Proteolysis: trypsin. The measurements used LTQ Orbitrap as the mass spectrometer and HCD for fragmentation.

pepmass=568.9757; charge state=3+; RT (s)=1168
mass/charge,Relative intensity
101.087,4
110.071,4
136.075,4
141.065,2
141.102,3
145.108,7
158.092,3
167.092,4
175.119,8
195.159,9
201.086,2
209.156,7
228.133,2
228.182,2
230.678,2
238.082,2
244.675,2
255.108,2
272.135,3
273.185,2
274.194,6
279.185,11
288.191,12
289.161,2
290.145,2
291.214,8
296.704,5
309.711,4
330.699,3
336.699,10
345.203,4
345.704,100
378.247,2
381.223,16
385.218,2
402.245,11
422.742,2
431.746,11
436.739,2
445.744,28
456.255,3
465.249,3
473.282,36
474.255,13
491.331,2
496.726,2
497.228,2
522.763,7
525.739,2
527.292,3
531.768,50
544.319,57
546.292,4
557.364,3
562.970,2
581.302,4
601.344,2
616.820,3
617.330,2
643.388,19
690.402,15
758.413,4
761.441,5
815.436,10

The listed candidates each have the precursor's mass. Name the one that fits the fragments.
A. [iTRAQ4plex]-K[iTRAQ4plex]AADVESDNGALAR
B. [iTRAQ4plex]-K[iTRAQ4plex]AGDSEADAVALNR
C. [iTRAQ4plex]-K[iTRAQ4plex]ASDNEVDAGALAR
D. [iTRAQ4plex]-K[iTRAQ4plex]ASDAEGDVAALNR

D
The counts of b and y ions that match are 4 for A, 13 for B, 6 for C and 20 for D.

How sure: 99%
Ions assigned: whole tag (145.108), y1-NH3 (158.092), y1 (175.119), internal AE (201.086), b1(2+) (209.156), internal LN (228.133), b2(2+) (244.675), y2-NH3 (272.135), b3-H2O(2+) (279.185), b3(2+) (288.191), y2 (289.161), b4-H2O(2+) (336.699), b4(2+) (345.704), b5(2+) (381.223), y3-NH3 (385.218), y3 (402.245), b6-H2O(2+) (436.739), b6(2+) (445.744), y4-NH3 (456.255), b7-H2O(2+) (465.249), y4 (473.282), b7(2+) (474.255), b8-H2O(2+) (522.763), y5-NH3 (527.292), b8(2+) (531.768), y5 (544.319), b3-H2O (557.364), parent-H2O(3+) (562.970), b9(2+) (581.302), b10(2+) (616.820), y6 (643.388), b4 (690.402), y7 (758.413), b5 (761.441), y8 (815.436)